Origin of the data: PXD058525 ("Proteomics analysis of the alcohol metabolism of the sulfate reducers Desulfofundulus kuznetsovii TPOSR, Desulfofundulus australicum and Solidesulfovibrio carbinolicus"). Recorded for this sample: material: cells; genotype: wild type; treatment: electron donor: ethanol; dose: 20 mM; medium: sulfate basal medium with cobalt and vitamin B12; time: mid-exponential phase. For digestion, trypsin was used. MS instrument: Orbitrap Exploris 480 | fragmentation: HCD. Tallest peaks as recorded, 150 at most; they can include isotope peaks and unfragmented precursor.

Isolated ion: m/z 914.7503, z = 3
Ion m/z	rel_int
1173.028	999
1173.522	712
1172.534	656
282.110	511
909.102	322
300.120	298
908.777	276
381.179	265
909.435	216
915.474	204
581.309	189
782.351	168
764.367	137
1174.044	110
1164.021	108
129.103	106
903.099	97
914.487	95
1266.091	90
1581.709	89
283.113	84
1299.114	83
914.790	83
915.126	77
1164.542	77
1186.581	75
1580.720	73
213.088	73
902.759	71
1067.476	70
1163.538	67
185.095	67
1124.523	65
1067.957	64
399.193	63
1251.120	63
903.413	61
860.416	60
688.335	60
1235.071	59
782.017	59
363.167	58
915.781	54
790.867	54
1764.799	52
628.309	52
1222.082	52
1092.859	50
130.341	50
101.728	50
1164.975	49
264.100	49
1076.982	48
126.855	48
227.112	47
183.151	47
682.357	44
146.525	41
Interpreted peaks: 227.112 is y2 +HA, 581.309 is y5 +PKE, 682.357 is y6 +T, 1124.523 is y10, 1580.720 is y14, 1067.476 is y19^2+, 1172.534 is y21^2+ +PL, 1222.082 is y22^2+ +V, 213.088 is b2 +DP, 300.120 is b3 +S, 399.193 is b4 +V, 782.351 is y14-17^2+, 1163.538 is y21-18^2+, 1164.021 is y21-17^2+, 282.110 is b3-18, 381.179 is b4-18, 185.095 is a2, 283.113 is b3-18 iso1, 1173.028 is y21^2+ iso1, 1173.522 is y21^2+ iso2
Ranked matches:
1) DPSVPLSAEEHPEDDDQAQTPKEHA (confidence 90%)
Mods: none
Formula: C114H172N32O47
Calculated monoisotopic mass: 2741.2053 Da
Mass error: +8.7 ppm
Cleavages seen: 9 of 24
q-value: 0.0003
Source protein: Transcriptional regulator (C3Y92_19935, A0A4P6HQH7)
Position in protein: 86-110
Measured neutral mass: 2741.229 Da
Order not shown by the fragments: D1-P2, P5-L6, S7-H11, P12-D15, D16-Q19, P21-E23, H24-A25